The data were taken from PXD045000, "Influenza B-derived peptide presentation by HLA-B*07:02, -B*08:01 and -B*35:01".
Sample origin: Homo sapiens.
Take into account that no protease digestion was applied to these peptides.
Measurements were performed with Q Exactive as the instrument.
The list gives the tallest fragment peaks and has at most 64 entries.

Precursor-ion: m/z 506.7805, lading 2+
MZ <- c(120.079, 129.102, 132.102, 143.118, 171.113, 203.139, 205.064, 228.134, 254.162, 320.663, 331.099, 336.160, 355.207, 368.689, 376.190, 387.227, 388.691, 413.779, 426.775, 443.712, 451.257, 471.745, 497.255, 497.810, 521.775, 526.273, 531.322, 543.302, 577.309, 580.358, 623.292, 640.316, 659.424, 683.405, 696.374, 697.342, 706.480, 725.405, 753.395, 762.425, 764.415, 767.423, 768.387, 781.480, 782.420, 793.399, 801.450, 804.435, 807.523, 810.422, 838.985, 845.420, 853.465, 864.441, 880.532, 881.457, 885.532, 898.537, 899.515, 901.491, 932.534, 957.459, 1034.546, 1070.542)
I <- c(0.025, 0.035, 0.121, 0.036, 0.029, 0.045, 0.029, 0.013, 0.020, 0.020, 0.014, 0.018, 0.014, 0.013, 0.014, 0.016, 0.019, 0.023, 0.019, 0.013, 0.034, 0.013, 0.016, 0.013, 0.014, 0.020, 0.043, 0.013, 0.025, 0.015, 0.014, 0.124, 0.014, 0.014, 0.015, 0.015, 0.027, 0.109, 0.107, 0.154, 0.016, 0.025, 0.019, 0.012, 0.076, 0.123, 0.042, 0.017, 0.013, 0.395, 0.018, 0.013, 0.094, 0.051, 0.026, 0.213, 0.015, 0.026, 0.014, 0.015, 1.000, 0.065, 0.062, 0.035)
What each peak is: 132.102 is y1, 203.139 is y2, 801.450 is y8, 526.273 is b5, 640.316 is b6, 320.663 is b6(2+), 753.395 is b7, 810.422 is b8, 881.457 is b9, 623.292 is b6-NH3, 368.689 is b7-NH3(2+), 793.399 is b8-NH3, 725.405 is a7, 853.465 is a9, 355.207 is internal PRT
Call: NPRTGNLGAL
Assignment confidence: very high
Other possibilities: none
Theoretical neutral mass: 1011.5461 Da; Matched intensity: 39%; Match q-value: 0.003; Protein match: Dymeclin (DYM, Q7RTS9); Position in protein: 68-77; Residues whose order the peaks leave open: N1-P2, R3-G5